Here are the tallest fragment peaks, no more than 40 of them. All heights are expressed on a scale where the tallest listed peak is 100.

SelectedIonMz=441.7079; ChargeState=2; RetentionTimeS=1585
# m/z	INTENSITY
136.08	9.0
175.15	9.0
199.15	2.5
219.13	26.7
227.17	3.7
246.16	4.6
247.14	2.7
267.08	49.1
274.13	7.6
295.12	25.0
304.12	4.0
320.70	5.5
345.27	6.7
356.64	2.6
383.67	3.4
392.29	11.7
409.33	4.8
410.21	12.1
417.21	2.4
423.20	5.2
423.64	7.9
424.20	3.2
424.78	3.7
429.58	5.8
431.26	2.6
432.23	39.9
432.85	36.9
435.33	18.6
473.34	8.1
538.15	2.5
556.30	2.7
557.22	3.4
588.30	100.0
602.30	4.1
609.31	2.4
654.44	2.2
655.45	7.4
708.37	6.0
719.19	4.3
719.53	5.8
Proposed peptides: {"YMDQAVR": "99%"}
Modified residues: none
Bonds covered: 6 of 6
Organism: Prymnesium parvum
Order taken from the database: none
Marked peaks: 175.15 [y1] | 274.13 [y2] | 345.27 [y3] | 473.34 [y4] | 588.30 [y5] | 719.53 [y6] | 295.12 [b2] | 410.21 [b3] | 538.15 [b4] | 609.31 [b5] | 708.37 [b6] | 392.29 [b3-H2O] | 267.08 [a2] | 432.23 [precursor-H2O^2]

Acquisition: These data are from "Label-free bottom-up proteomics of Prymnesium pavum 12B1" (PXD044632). The biological source of the sample is Prymnesium parvum. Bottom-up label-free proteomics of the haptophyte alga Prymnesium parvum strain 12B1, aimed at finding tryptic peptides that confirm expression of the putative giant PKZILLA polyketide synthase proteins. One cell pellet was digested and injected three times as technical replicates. The peptides come from proteins digested with trypsin. Measured on Orbitrap Fusion (CID). Fragments were measured at unit resolution, so match them within 0.5 m/z.